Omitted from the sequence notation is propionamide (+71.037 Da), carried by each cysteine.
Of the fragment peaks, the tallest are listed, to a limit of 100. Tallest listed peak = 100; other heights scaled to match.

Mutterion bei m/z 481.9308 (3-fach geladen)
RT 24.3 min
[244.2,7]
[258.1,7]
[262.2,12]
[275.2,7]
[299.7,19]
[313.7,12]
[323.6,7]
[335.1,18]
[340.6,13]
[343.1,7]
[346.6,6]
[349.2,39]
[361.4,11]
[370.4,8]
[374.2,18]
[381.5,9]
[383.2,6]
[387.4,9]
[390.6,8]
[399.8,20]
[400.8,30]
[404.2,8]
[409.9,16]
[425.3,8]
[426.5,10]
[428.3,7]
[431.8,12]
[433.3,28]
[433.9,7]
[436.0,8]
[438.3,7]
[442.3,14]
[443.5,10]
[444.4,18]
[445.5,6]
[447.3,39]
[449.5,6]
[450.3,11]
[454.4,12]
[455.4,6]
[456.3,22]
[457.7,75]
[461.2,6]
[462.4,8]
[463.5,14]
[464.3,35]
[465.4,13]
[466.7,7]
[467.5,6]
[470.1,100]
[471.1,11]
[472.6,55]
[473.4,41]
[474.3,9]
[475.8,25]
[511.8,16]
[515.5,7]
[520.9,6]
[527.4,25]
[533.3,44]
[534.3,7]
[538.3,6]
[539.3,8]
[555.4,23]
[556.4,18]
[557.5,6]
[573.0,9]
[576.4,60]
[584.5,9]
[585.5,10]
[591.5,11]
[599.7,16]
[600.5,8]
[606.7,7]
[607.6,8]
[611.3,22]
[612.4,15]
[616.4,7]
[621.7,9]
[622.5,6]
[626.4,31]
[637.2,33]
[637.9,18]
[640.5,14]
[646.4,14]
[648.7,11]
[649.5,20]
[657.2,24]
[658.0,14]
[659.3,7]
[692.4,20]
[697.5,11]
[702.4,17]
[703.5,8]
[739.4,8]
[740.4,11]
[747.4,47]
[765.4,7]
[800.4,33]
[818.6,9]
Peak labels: y2 275.2; b6 2+ 349.2; y6 2+ 374.2; b7 2+ 399.8; y3 404.2; y7 2+ 409.9; b8 2+ 456.3; b9 2+ 520.9; b4 527.4; y4 533.3; y4 isotope 534.3; b10 2+ 585.5; b5 626.4; y5 646.4; b11 2+ 649.5; b6 697.5; y6 747.4
ID: LREQVATLEEQK [0.99]
Modified residues: none
Mass error: -1.6 ppm
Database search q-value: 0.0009
Order taken from the database: L1-Q4

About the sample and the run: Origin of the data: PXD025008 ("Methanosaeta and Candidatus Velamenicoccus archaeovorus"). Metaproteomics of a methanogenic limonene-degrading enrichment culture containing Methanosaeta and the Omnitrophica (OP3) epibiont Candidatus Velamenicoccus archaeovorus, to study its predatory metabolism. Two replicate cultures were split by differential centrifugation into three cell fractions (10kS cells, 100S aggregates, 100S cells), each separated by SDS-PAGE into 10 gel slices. Sample details: run type: fraction series; organism: Methanosaeta and Candidatus Velamenicoccus archaeovorus (enrichment culture); material: cells; medium: methanogenic medium with limonene as carbon source; fraction: gel slice 10. The proteins underwent trypsin digestion. Instrument = LTQ Orbitrap Velos; fragmentation = CID. Fragment tolerance: 0.5 m/z.